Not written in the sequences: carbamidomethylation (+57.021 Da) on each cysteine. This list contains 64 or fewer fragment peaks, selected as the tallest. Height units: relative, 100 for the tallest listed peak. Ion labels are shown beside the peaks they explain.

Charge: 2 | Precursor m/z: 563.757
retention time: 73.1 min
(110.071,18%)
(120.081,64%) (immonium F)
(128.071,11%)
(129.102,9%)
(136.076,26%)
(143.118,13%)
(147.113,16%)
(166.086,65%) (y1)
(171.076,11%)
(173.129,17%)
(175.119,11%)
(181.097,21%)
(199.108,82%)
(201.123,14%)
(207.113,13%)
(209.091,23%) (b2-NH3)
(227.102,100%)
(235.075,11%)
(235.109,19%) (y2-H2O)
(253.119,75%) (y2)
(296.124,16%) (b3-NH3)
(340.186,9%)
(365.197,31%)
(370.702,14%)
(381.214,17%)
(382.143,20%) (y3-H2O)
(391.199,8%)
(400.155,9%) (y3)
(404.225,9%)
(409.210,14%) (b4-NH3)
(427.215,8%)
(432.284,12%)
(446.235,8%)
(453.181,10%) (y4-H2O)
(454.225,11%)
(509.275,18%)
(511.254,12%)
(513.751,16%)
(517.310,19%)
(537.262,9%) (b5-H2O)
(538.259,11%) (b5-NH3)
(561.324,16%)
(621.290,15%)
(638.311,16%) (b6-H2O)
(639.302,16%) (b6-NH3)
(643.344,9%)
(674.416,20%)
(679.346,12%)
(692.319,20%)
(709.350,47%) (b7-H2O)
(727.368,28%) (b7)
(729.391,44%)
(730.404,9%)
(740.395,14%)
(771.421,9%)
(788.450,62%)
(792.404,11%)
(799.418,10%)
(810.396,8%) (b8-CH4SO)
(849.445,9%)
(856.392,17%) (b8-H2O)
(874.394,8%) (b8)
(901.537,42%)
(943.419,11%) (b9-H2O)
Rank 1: QPSLETAM[+15.9949]SF, probability 70%

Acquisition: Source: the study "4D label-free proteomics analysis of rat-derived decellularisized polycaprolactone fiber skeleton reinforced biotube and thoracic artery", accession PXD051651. The sample analysed here came from Rattus norvegicus. Sample conditions: material: decellularized polycaprolactone fiber reinforced biotube. Peptides were generated by digestion with trypsin. Mass spectrometer: Orbitrap Fusion. Fragmentation method: HCD.